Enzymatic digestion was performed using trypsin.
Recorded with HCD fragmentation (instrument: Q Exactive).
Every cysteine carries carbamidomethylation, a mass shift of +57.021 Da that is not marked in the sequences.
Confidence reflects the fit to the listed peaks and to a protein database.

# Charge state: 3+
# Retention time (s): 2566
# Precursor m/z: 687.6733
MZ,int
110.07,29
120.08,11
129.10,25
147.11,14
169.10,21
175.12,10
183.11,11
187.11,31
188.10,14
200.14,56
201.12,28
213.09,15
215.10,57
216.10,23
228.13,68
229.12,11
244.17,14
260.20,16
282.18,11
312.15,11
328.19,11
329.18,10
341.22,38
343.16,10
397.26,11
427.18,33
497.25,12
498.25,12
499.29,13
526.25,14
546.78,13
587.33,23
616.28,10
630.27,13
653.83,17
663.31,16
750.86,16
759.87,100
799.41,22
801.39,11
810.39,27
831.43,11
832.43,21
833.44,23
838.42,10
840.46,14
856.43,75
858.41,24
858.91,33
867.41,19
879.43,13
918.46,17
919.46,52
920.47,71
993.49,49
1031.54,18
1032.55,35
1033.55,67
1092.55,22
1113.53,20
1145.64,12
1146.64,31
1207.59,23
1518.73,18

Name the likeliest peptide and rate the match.
VDINTPDVDVHGPDW[Trp->Kynurenin]HLK
Reliability: probable, 90%

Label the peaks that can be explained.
[(110.07, "imm H"), (129.10, "y1-H2O"), (147.11, "y1"), (187.11, "a2"), (188.10, "int NT-CO"), (200.14, "int IN-CO"), (201.12, "int DI-CO"), (213.09, "int PD"), (215.10, "b2"), (216.10, "int NT"), (228.13, "int IN"), (229.12, "int DI"), (260.20, "y2"), (312.15, "int PDV"), (328.19, "b3"), (329.18, "int INT"), (343.16, "int DIN"), (397.26, "y3"), (427.18, "int PDVD"), (497.25, "y8(2+)"), (526.25, "b5-NH3"), (546.78, "y9(2+)"), (587.33, "y4"), (653.83, "y11(2+)"), (663.31, "int PDVDVH"), (750.86, "y13-H2O(2+)"), (759.87, "y13(2+)"), (799.41, "y6"), (801.39, "y14-H2O(2+)"), (810.39, "y14(2+)"), (838.42, "y7-H2O"), (856.43, "y7"), (858.41, "y15-H2O(2+)"), (858.91, "y15-NH3(2+)"), (867.41, "y15(2+)"), (993.49, "y8"), (1092.55, "y9"), (1207.59, "y10"), (1518.73, "y13")]

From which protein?
Neuroblast differentiation-associated protein AHNAK (AHNAK, Q09666), residues 4762 to 4779.

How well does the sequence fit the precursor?
From the calculated m/z, 687.6727, an error of +0.8 ppm follows.